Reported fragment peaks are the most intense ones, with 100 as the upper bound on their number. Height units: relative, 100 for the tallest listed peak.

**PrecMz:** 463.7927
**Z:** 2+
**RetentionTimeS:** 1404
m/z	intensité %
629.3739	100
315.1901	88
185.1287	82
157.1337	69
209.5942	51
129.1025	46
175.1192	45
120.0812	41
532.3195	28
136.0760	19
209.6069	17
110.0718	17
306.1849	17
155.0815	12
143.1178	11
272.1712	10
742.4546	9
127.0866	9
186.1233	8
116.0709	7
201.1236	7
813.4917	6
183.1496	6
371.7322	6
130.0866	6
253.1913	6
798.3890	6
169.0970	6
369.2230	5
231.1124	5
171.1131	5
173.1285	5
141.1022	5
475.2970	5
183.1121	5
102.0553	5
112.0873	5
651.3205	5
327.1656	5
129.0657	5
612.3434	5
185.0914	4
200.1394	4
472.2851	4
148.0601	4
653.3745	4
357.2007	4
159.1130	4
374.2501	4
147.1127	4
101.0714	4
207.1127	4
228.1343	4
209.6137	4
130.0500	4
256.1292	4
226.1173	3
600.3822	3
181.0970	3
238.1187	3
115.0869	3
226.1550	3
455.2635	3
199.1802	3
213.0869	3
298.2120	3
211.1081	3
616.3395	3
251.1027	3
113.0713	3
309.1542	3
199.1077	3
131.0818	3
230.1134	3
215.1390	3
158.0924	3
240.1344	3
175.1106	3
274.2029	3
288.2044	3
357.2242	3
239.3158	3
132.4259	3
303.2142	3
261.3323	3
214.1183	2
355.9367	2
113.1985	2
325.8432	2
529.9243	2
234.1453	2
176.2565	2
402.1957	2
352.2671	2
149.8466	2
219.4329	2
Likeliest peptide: IALPGTAKR
Certainty: high, 99%
Elemental formula: C41H75N13O11 | Precursor mass error: -0.1 ppm | Explained intensity: 54% | Cleavages seen: 8 of 8
Peak identities: [(175.1192, "y1"), (303.2142, "y2"), (374.2501, "y3"), (475.2970, "y4"), (532.3195, "y5"), (629.3739, "y6"), (315.1901, "y6++"), (742.4546, "y7"), (371.7322, "y7++"), (813.4917, "y8"), (185.1287, "b2"), (298.2120, "b3"), (158.0924, "y1-NH3"), (357.2242, "y3-NH3"), (612.3434, "y6-NH3"), (306.1849, "y6-H2O++"), (157.1337, "a2"), (127.0866, "internal-PG-CO"), (155.0815, "internal-PG"), (200.1394, "internal-AK"), (230.1134, "internal-GTA"), (238.1187, "internal-PGT-H2O"), (256.1292, "internal-PGT"), (327.1656, "internal-PGTA"), (455.2635, "internal-PGTAK"), (112.0873, "imm. R-NH3")]

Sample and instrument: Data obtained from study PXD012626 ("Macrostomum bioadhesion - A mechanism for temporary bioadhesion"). The sample originates from Macrostomum lignano. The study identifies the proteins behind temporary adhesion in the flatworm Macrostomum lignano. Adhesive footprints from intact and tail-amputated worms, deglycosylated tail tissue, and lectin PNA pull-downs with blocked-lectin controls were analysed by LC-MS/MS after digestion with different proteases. Recorded for this sample: strain: DV1. Proteins were subjected to digestion with trypsin. Run on Q Exactive, fragmented with HCD.